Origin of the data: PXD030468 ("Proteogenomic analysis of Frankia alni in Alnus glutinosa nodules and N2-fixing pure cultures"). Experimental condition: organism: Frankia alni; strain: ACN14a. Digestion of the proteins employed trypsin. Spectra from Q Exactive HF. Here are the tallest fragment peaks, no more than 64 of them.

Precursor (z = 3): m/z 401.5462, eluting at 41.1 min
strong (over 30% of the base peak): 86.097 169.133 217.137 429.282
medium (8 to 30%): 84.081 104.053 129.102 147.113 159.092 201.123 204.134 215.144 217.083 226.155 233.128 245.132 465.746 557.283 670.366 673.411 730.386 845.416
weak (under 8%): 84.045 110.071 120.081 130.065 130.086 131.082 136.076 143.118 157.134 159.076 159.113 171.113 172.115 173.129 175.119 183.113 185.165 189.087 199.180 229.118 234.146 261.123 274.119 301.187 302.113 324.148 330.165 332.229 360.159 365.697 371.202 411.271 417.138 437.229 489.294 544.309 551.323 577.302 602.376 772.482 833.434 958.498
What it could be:
1) IMLDWDPKGK, probability 99%
Monoisotopic mass: 1201.6165 Da | Precursor mass error: +0.2 ppm | Explained intensity: 59% | Backbone bonds with an ion: 8 of 9 | Residues the ladder does not order: I1-M2
Peak assignments: 86.097 [L/I immonium], 217.137 [a2], 429.282 [y4], 129.102 [y1-H2O], 215.144 [y4++], 845.416 [y7], 159.092 [W immonium], 226.155 [PK internal], 104.053 [M immonium], 204.134 [y2], 730.386 [y6], 245.132 [b2], 84.081 [K-NH3 immonium], 201.123 [LD-CO internal], 147.113 [y1], 229.118 [LD internal], 130.086 [y1-NH3], 544.309 [y5], 302.113 [DW internal], 332.229 [y3], 274.119 [DW-CO internal], 360.159 [MLD internal], 417.138 [DWD internal], 958.498 [y8], 411.271 [y4-H2O], 365.697 [y6++]
Probably mixed in: TGLPYIWHSK (3+), giving 159.076 [b2], 234.146 [y2], 371.202 [y3], 557.283 [y4], 670.366 [y5], 833.434 [y6]